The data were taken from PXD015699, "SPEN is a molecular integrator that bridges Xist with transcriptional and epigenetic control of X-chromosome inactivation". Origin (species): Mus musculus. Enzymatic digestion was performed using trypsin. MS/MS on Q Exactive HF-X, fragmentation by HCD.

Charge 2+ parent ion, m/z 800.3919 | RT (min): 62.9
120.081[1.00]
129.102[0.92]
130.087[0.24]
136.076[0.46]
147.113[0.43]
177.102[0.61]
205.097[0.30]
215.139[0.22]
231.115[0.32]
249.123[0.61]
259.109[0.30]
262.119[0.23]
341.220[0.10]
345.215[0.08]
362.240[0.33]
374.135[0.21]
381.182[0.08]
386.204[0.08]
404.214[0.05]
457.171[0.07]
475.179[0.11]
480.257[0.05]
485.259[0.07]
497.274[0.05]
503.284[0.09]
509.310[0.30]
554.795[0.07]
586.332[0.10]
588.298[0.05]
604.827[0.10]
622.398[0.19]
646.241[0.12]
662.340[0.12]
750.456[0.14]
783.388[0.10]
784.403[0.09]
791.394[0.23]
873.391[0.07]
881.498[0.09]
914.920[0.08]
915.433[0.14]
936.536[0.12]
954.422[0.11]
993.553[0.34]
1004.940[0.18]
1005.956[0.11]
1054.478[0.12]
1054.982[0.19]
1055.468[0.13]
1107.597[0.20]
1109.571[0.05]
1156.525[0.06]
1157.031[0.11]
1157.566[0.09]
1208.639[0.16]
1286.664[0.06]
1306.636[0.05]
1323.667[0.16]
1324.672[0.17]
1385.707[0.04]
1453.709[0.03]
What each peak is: 147.113 is y1, 362.240 is y3, 509.310 is y4, 622.398 is y5, 750.456 is y6, 936.536 is y7, 993.553 is y8, 497.274 is y8^2, 1107.597 is y9, 1208.639 is y10, 604.827 is y10^2, 1323.667 is y11, 662.340 is y11^2, 129.102 is y1-H2O, 130.087 is y1-NH3, 345.215 is y3-NH3, 1306.636 is y11-NH3, 1453.709 is y12-NH3, 259.109 is b2-H2O, 374.135 is b3-H2O, 475.179 is b4-H2O, 646.241 is b6-H2O, 249.123 is a2, 791.394 is prec-H2O^2, 120.081 is F immonium, 1324.672 is y11+i
Putative peptide: EFDTNGWQLFSKK, confident, 99%
Mods: none
Formula: C74H106N18O22
Theoretical neutral mass: 1598.7729 Da
Observed mass: 1598.769 Da